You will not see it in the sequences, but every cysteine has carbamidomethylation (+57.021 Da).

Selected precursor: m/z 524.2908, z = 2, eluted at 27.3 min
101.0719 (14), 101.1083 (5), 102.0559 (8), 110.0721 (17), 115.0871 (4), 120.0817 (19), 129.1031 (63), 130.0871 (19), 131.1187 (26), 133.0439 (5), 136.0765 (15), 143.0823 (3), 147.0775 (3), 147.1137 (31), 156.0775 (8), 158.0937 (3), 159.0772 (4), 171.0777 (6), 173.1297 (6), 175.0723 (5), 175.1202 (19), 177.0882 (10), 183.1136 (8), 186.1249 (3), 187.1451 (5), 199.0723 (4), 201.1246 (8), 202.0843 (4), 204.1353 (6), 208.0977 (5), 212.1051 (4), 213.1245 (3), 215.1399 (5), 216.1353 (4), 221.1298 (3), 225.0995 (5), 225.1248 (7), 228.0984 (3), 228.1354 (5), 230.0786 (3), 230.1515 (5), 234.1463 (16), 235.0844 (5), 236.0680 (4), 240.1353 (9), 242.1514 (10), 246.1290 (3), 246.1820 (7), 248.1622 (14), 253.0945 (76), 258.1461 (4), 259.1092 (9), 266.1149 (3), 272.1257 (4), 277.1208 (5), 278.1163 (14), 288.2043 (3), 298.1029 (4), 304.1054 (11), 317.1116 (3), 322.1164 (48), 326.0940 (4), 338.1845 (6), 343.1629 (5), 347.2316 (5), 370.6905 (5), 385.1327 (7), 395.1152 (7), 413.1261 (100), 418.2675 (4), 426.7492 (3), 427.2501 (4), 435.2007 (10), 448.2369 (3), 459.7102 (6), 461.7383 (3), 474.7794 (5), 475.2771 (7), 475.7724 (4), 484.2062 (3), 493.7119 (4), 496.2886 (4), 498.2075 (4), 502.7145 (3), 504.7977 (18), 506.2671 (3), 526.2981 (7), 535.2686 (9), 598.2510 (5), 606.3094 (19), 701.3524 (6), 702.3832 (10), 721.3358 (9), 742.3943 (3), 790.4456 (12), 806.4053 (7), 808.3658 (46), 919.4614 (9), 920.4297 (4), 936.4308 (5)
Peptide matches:
1. KETAEAALSK: probable
Molecular formula: C44H78N12O17 | Calculated monoisotopic mass: 1046.5608 Da | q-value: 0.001 | Protein's organism: Candida albicans | Termini: one end was not made by the enzyme
Peak annotations: 101.1083 is a1, 102.0559 is imm(E), 129.1031 is y1-H2O, 130.0871 is y1-NH3, 147.1137 is y1, 216.1353 is y2-H2O, 230.1515 is a2, 234.1463 is y2, 240.1353 is b2-H2O, 258.1461 is b2, 347.2316 is y3, 418.2675 is y4, 701.3524 is b7, 790.4456 is y8

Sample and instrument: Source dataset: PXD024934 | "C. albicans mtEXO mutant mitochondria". In terms of species, the sample is from Candida albicans. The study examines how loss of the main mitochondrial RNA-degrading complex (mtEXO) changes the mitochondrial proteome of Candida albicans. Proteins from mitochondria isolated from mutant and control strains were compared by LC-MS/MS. Experimental condition: material: isolated mitochondria; extract: FASP trypsin digest. Protease: trypsin. MS/MS on LTQ Orbitrap Elite, fragmentation by HCD.